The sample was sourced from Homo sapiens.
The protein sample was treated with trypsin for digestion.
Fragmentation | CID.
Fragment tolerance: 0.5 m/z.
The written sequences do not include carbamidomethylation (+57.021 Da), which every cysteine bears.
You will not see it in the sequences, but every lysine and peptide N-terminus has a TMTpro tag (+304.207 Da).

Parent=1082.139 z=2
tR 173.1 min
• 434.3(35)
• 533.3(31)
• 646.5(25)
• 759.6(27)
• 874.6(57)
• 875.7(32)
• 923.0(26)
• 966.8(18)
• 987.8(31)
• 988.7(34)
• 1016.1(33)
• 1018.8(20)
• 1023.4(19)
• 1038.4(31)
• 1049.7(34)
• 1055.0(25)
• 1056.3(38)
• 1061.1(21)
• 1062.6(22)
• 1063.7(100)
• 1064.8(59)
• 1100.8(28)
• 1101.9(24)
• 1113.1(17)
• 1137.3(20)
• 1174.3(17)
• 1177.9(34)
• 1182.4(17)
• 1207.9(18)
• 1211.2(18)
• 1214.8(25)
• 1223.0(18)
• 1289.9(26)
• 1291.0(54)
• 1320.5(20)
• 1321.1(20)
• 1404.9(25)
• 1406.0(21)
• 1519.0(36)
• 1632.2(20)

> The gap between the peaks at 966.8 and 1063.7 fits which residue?
Measured gap 96.9 versus residue mass 97.1: a match to proline (P).

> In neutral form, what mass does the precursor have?
The expression (m/z − 1.00728) × 2 evaluates to 2162.263 Da.

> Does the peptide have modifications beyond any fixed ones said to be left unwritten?
No, none.

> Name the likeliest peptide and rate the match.
1) EVILDLIPYESIVVTR (very strong)

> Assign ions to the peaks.
y9 at 1063.7, y9 isotope at 1064.8, b5 at 874.6, b1 at 434.3, b5 isotope at 875.7, b6 at 987.8, b2 at 533.3, b7 at 1100.8, b4 at 759.6, y11 at 1289.9, y12 at 1404.9, b3 at 646.5, b7 isotope at 1101.9, y12 isotope at 1406.0, y8 at 966.8

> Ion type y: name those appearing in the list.
y8, y9, y11 and y12.

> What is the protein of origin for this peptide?
Sulfhydryl oxidase 2 (QSOX2, Q6ZRP7), residues 225 to 240.

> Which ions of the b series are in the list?
b1, b2, b3, b4, b5, b6 and b7.